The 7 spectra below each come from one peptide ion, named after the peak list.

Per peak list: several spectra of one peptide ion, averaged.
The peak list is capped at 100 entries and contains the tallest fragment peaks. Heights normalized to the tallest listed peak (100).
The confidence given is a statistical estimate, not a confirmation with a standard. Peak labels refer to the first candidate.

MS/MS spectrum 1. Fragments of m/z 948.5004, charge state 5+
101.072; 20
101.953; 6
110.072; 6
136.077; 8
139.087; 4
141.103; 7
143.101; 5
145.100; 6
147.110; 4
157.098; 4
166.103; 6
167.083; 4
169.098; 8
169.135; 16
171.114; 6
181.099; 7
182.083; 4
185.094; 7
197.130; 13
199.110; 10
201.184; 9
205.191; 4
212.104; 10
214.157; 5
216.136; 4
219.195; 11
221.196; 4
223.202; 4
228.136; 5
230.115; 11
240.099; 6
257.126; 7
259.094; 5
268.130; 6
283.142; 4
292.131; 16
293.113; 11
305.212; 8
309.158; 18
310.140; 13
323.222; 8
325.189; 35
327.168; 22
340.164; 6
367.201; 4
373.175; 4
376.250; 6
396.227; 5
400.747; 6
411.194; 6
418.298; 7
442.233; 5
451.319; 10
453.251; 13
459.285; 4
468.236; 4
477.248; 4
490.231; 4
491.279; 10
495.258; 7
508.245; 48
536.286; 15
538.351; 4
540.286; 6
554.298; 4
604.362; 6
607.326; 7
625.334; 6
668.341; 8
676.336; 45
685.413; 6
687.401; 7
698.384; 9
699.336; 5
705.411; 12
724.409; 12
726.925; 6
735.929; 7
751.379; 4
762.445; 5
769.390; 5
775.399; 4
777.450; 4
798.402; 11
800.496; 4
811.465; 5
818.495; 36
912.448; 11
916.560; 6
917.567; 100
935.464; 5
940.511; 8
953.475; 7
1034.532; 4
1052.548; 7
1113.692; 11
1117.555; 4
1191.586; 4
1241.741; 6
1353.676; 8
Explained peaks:
182.083 → y1 +Y
310.140 → y2 +Q
411.194 → y3 +T
508.245 → y4 +P
676.336 → y6 +PA
775.399 → y7 +V
1117.555 → y11
376.250 → b1 +[+304.2054]-A
491.279 → b2 +D
604.362 → b3 +L
705.411 → b4 +T
818.495 → b5 +L
917.567 → b6 +V
1113.692 → b8 +PV
1241.741 → b9 +Q
292.131 → y2-18
293.113 → y2-17
490.231 → y4-18
687.401 → b4-18
800.496 → b5-18
212.104 → internal-GAT-18
230.115 → internal-GAT
309.158 → internal-PTQ-18
325.189 → internal-PVQ
327.168 → internal-PTQ
367.201 → internal-PAPT
373.175 → internal-PSTS
396.227 → internal-PVQA
442.233 → internal-PSSAV
453.251 → internal-PVQQ
495.258 → internal-PAPTQ
540.286 → internal-PTQVN
554.298 → internal-PVQQT
625.334 → internal-PVQQTA
101.072 → imm. Q
136.077 → imm. Y
305.212 → tag ion
Proposed sequence: [+304.2054]-ADLTLVPVQQTAVPVQASGGATTTVPSTSPTQVNPSSAVPAPTQY 0.90

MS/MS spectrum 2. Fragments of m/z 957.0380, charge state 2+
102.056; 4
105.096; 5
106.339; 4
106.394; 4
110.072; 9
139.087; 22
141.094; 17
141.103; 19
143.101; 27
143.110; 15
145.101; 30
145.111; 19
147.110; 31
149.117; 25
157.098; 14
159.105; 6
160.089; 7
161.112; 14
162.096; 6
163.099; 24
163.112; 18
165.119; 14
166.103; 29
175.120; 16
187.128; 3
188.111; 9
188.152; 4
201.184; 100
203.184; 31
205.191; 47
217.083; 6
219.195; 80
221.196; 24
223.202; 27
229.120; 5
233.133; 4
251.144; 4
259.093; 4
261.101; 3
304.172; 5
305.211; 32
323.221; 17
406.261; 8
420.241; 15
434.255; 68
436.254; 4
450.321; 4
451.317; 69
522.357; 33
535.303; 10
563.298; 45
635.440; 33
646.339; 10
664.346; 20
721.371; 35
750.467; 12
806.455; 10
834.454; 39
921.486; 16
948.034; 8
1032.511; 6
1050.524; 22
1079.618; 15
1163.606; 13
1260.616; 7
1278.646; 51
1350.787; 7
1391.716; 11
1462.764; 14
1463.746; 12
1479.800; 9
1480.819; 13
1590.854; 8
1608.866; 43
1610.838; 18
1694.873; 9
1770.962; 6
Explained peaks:
451.317 → y1 +K[+304.2054]
522.357 → y2 +A
635.440 → y3 +I
750.467 → y4 +D
1079.618 → y7 +SEL
1350.787 → y10 +TGI
1479.800 → y11 +E
434.255 → b1 +[+304.2054]-E
563.298 → b2 +E
664.346 → b3 +T
721.371 → b4 +G
834.454 → b5 +I
921.486 → b6 +S
1050.524 → b7 +E
1163.606 → b8 +L
1278.646 → b9 +D
1391.716 → b10 +I
1462.764 → b11 +A
646.339 → b3-18
1032.511 → b7-18
1260.616 → b9-18
406.261 → a1
535.303 → a2
806.455 → a5
948.034 → precursor-18^2+
102.056 → imm. E
305.211 → tag ion
1463.746 → b11 isotope
1480.819 → y11 isotope
Proposed sequence: [+304.2054]-EETGISELDIAK[+304.2054] 0.99

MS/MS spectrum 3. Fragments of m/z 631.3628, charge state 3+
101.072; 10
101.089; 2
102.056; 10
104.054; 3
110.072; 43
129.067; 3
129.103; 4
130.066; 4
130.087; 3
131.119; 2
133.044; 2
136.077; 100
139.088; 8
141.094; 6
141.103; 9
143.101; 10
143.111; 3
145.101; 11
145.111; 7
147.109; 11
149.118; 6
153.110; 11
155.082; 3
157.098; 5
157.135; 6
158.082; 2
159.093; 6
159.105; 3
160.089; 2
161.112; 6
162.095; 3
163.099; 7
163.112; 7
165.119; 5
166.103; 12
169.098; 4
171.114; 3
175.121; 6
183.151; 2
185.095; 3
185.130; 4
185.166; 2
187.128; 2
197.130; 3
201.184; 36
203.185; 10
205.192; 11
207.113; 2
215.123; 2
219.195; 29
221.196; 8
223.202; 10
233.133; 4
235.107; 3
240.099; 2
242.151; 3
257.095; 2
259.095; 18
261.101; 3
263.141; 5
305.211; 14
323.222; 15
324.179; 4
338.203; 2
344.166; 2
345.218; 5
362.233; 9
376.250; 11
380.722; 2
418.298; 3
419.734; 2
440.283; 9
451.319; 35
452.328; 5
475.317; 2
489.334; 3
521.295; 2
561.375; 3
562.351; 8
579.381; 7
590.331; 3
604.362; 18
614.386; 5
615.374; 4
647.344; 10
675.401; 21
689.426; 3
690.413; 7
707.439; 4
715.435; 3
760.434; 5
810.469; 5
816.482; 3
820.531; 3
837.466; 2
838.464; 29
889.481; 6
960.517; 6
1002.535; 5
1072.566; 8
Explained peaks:
451.319 → y1 +K[+304.2054]
579.381 → y2 +Q
707.439 → y3 +Q
820.531 → y4 +L
376.250 → b1 +[+304.2054]-A
489.334 → b2 +L
604.362 → b3 +D
675.401 → b4 +A
838.464 → b5 +Y
1072.566 → b7 +YA
561.375 → y2-18
562.351 → y2-17
689.426 → y3-18
690.413 → y3-17
810.469 → a5
101.072 → imm. Q
136.077 → imm. Y
305.211 → tag ion
452.328 → y1 isotope
Proposed sequence: [+304.2054]-ALDAYYALQQK[+304.2054] 0.99

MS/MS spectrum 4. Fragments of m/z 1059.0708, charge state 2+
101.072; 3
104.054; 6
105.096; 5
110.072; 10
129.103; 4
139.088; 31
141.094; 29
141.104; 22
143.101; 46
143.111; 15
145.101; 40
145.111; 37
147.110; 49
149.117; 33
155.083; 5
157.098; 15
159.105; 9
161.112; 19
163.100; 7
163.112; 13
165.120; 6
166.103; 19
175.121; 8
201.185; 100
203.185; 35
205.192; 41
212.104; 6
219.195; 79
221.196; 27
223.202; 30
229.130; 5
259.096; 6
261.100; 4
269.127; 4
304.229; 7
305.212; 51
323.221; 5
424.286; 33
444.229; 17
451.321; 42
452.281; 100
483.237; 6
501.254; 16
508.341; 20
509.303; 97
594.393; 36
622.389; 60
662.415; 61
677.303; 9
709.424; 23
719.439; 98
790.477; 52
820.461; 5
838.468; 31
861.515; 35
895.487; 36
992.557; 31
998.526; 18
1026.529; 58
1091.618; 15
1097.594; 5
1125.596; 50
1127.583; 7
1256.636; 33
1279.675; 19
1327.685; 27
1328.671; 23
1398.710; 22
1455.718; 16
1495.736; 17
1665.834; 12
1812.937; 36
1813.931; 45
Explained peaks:
451.321 → y1 +K[+304.2054]
508.341 → y2 +G
662.415 → y4 +PG
719.439 → y5 +G
790.477 → y6 +A
861.515 → y7 +A
992.557 → y8 +M
1091.618 → y9 +V
1279.675 → y11 +GM
452.281 → b1 +[+304.2054]-F
509.303 → b2 +G
622.389 → b3 +I
709.424 → b4 +S
838.468 → b5 +E
895.487 → b6 +G
1026.529 → b7 +M
1125.596 → b8 +V
1256.636 → b9 +M
1327.685 → b10 +A
1398.710 → b11 +A
1455.718 → b12 +G
820.461 → b5-18
424.286 → a1
594.393 → a3
998.526 → a7
1097.594 → a8
155.083 → internal-GP
212.104 → internal-GPG
269.127 → internal-GPGG
104.054 → imm. M
305.212 → tag ion
1328.671 → b10 isotope
Proposed sequence: [+304.2054]-FGISEGMVMAAGPGGK[+304.2054] 0.99

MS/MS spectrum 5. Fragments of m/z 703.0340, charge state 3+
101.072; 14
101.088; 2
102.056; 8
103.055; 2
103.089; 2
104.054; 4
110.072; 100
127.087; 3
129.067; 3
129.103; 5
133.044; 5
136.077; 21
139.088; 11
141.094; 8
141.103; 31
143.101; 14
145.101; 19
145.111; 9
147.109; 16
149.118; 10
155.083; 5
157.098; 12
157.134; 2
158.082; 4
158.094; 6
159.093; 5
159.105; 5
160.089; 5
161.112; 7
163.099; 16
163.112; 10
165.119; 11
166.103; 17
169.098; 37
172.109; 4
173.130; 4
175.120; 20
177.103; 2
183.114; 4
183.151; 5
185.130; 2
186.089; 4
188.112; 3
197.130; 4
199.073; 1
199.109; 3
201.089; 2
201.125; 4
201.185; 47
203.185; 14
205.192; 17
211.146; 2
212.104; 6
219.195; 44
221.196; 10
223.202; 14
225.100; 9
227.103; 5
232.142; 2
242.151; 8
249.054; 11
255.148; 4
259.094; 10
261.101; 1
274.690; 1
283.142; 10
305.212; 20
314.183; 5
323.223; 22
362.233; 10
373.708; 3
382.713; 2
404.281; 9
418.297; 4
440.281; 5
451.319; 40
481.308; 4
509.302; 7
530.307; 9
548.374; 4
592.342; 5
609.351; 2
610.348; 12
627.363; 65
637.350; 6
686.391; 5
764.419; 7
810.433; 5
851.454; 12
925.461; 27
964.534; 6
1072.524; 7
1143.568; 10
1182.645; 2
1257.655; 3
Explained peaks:
175.120 → y1 +R
232.142 → y2 +G
530.307 → y6
627.363 → y7 +P
314.183 → y7^2+
764.419 → y8 +H
382.713 → y8^2+
851.454 → y9 +S
964.534 → y10 +L
1182.645 → y12 +FA
362.233 → b1 +[+304.2054]-G
509.302 → b2 +F
610.348 → b3 +T
810.433 → b5 +AE
925.461 → b6 +D
1072.524 → b7 +F
1143.568 → b8 +A
158.094 → y1-17
592.342 → b3-18
481.308 → a2
186.089 → internal-GGA
212.104 → internal-PGG
242.151 → internal-GAL
283.142 → internal-PGGA
102.056 → imm. E
110.072 → imm. H
305.212 → tag ion
Proposed sequence: [+304.2054]-GFTAEDFALSHPGGALGR 0.99

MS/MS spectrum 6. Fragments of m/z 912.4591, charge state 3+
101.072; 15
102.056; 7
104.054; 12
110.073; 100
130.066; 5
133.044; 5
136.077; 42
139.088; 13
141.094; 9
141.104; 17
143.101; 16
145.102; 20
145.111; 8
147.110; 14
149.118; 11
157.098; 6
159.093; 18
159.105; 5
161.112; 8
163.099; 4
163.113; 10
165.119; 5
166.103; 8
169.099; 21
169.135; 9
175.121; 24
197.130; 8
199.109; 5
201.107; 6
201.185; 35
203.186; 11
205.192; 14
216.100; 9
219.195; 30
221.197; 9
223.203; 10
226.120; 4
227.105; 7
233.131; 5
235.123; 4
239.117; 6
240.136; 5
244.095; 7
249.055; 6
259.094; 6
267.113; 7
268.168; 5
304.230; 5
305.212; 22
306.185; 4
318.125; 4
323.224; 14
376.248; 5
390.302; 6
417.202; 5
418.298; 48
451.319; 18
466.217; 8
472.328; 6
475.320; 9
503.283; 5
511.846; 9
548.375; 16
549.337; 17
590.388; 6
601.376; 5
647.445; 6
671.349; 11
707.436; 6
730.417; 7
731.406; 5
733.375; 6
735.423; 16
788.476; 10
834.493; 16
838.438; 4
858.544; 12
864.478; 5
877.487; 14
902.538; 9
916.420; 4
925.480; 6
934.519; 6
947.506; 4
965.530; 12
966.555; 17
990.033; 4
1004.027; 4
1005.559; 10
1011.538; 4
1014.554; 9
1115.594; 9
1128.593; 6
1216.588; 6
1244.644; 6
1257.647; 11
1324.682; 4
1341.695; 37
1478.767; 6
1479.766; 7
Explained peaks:
175.121 → y1 +R
472.328 → y4 +LAL
601.376 → y5 +E
730.417 → y6 +E
877.487 → y7 +F
1014.554 → y8 +H
1115.594 → y9 +T
1244.644 → y10 +E
1341.695 → y11 +P
671.349 → y11^2+
1478.767 → y12 +H
418.298 → b1 +[+304.2054]-I
549.337 → b2 +M
735.423 → b3 +W
834.493 → b4 +V
965.530 → b5 +M
1128.593 → b6 +Y
1257.647 → b7 +E
1324.682 → y11-17
390.302 → a1
707.436 → a3
199.109 → internal-PE-28
227.105 → internal-PE
235.123 → internal-HP
239.117 → internal-TH
259.094 → internal-EE
267.113 → internal-EH
318.125 → internal-MW
417.202 → internal-MWV
102.056 → imm. E
104.054 → imm. M
110.073 → imm. H
136.077 → imm. Y
159.093 → imm. W
305.212 → tag ion
1479.766 → y12 isotope
Proposed sequence: [+304.2054]-IMWVMYEHPETHFEELALR 0.99

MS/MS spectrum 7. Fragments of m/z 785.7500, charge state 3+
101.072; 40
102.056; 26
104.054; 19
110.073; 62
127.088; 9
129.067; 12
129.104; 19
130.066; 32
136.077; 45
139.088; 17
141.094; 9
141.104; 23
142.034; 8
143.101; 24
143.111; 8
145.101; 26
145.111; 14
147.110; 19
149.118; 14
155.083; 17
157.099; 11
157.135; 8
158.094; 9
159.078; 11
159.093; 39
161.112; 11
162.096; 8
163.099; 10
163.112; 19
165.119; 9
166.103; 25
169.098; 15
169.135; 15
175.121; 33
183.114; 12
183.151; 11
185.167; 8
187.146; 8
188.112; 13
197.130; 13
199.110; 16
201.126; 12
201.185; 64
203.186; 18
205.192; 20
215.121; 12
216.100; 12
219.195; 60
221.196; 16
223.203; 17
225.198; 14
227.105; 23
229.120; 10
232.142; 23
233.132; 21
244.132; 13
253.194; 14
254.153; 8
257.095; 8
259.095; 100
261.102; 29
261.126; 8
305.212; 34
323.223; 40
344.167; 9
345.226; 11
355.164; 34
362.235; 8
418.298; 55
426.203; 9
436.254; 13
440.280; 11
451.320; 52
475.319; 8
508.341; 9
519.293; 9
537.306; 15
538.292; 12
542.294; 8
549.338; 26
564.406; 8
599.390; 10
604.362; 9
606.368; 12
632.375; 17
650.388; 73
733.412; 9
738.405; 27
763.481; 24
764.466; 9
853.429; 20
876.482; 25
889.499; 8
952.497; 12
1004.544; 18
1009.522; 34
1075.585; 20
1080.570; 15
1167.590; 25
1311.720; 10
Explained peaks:
175.121 → y1 +R
232.142 → y2 +G
345.226 → y3 +I
738.405 → y6 +YMV
853.429 → y7 +D
952.497 → y8 +V
1009.522 → y9 +G
1080.570 → y10 +A
1167.590 → y11 +S
418.298 → b1 +[+304.2054]-I
549.338 → b2 +M
650.388 → b3 +T
876.482 → b5 +PE
1004.544 → b6 +Q
1075.585 → b7 +A
158.094 → y1-17
632.375 → b3-18
216.100 → internal-SAG
355.164 → internal-PEQ
426.203 → internal-PEQA
101.072 → imm. Q
102.056 → imm. E
104.054 → imm. M
136.077 → imm. Y
305.212 → tag ion
Proposed sequence: [+304.2054]-IMTPEQALSAGVDYMVIGR 0.99

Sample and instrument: The sample was prepared from Escherichia coli. The spectra were recorded with HCD fragmentation.